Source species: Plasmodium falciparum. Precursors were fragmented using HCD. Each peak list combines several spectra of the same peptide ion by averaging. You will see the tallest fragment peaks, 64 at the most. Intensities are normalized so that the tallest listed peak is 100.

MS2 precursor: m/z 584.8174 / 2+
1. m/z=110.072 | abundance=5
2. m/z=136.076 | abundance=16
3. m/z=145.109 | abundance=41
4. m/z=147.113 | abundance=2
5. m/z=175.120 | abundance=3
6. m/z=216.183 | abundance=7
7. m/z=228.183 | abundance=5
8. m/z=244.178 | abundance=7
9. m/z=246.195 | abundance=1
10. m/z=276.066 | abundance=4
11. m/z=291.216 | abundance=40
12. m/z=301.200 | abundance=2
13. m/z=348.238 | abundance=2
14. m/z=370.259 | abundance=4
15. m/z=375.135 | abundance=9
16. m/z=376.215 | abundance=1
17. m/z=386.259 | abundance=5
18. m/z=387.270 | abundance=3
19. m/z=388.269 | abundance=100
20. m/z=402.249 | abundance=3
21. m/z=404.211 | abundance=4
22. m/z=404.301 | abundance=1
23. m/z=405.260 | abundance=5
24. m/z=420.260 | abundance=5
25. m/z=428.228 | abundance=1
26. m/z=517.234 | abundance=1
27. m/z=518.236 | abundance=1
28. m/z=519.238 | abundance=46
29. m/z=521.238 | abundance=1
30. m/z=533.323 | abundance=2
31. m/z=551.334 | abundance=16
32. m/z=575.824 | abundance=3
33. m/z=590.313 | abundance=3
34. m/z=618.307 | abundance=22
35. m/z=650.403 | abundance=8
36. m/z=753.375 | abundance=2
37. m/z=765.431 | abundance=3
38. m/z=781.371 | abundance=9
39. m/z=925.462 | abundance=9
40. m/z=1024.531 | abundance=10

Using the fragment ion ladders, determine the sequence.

Neutral mass 1167.620 Da (precursor m/z 584.8174, 2+).

y series, C-terminal residue first, counted from water plus a proton (19.018):
y1 291.216: +272.198 = K(+144.10)
y2 388.269: +97.053 = P
y3 551.334: +163.065 = Y
y4 650.403: +99.069 = V
y5 765.431: +115.028 = D
y? 925.462: +160.031 = a gap (could be C + G, in either order)
Step from the last y ion to MH+: 243.17 = V with the terminal +144.10

b-ion series, N-terminus onward, starting at 1.007 (a proton):
b1 244.178: +243.171 = V with the terminal +144.10
b? 404.211: +160.033 = a gap (could be C + G, in either order)
b? 519.238: +115.027 = D
b? 618.307: +99.069 = V
b? 781.371: +163.064 = Y
The last b ion falls 369.25 short of MH+ minus water, which corresponds to a gap (could be K(+144.10) + P, in either order)

Result: (itraq4)-V[160.033 Da]DVYPK(itraq4), incomplete where a mass is shown.

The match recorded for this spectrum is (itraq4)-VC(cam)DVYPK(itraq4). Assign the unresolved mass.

Gap 160.033 -> C(cam) (160.031)
Whole peptide: calculated 1167.620 Da, measured 1167.620.

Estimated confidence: very high
Peak assignments: 388.27 [y2], 519.24 [b3], 145.11 [cleaved tag], 291.22 [y1], 618.31 [b4], 551.33 [y3], 136.08 [imm Y], 375.14 [internal C(cam)DV], 925.46 [y6], 781.37 [b5], 650.40 [y4], 244.18 [b1], 216.18 [a1], 404.21 [b2], 370.26 [y2-18], 276.07 [internal C(cam)D], 765.43 [y5], 590.31 [a4], 533.32 [y3-18], 753.38 [a5], 376.22 [a2]